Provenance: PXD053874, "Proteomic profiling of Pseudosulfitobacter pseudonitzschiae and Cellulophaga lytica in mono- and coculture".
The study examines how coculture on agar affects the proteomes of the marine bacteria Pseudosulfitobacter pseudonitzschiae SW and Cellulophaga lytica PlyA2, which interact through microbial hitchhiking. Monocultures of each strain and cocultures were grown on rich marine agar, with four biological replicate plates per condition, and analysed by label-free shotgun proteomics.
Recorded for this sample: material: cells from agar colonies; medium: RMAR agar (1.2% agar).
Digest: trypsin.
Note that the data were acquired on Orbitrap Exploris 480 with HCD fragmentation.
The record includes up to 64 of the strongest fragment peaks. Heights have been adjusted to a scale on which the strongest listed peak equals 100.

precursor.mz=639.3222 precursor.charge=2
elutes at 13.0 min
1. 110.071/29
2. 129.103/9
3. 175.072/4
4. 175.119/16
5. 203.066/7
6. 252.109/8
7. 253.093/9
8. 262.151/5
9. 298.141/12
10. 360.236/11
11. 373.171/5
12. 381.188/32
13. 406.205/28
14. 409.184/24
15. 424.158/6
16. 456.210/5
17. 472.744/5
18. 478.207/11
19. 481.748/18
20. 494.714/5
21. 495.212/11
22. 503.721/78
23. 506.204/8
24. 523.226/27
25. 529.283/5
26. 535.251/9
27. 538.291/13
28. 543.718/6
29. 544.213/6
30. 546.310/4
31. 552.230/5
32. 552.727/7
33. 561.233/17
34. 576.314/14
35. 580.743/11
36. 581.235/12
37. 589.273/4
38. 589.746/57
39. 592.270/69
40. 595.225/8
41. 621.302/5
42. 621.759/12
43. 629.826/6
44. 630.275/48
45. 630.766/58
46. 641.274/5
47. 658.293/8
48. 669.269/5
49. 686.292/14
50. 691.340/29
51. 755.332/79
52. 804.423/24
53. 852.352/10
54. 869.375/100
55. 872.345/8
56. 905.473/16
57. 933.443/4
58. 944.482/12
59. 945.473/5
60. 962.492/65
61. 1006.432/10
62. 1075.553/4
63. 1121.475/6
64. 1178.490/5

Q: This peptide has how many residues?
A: The peptide has 12 residues.

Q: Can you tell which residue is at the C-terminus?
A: Arginine, written R.

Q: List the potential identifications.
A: DSIGTIDTDGKR [very high, 99%]

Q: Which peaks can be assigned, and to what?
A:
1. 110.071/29 [n/a]
2. 129.103/9 [n/a]
3. 175.072/4 [a2+]
4. 175.119/16 [y1+]
5. 203.066/7 [b2+]
6. 252.109/8 [n/a]
7. 253.093/9 [n/a]
8. 262.151/5 [n/a]
9. 298.141/12 [b3-H2O+]
10. 360.236/11 [y3+]
11. 373.171/5 [b4+]
12. 381.188/32 [n/a]
13. 406.205/28 [n/a]
14. 409.184/24 [n/a]
15. 424.158/6 [n/a]
16. 456.210/5 [b5-H2O+]
17. 472.744/5 [y9-H2O++]
18. 478.207/11 [n/a]
19. 481.748/18 [y9++]
20. 494.714/5 [n/a]
21. 495.212/11 [n/a]
22. 503.721/78 [n/a]
23. 506.204/8 [n/a]
24. 523.226/27 [n/a]
25. 529.283/5 [y10-H2O++]
26. 535.251/9 [n/a]
27. 538.291/13 [y10++]
28. 543.718/6 [n/a]
29. 544.213/6 [n/a]
30. 546.310/4 [n/a]
31. 552.230/5 [n/a]
32. 552.727/7 [n/a]
33. 561.233/17 [n/a]
34. 576.314/14 [y5+]
35. 580.743/11 [n/a]
36. 581.235/12 [n/a]
37. 589.273/4 [n/a]
38. 589.746/57 [n/a]
39. 592.270/69 [n/a]
40. 595.225/8 [n/a]
41. 621.302/5 [n/a]
42. 621.759/12 [n/a]
43. 629.826/6 [n/a]
44. 630.275/48 [n/a]
45. 630.766/58 [n/a]
46. 641.274/5 [n/a]
47. 658.293/8 [n/a]
48. 669.269/5 [n/a]
49. 686.292/14 [n/a]
50. 691.340/29 [y6+]
51. 755.332/79 [n/a]
52. 804.423/24 [y7+]
53. 852.352/10 [n/a]
54. 869.375/100 [n/a]
55. 872.345/8 [n/a]
56. 905.473/16 [y8+]
57. 933.443/4 [n/a]
58. 944.482/12 [y9-H2O+]
59. 945.473/5 [y9-NH3+]
60. 962.492/65 [y9+]
61. 1006.432/10 [n/a]
62. 1075.553/4 [n/a]
63. 1121.475/6 [n/a]
64. 1178.490/5 [n/a]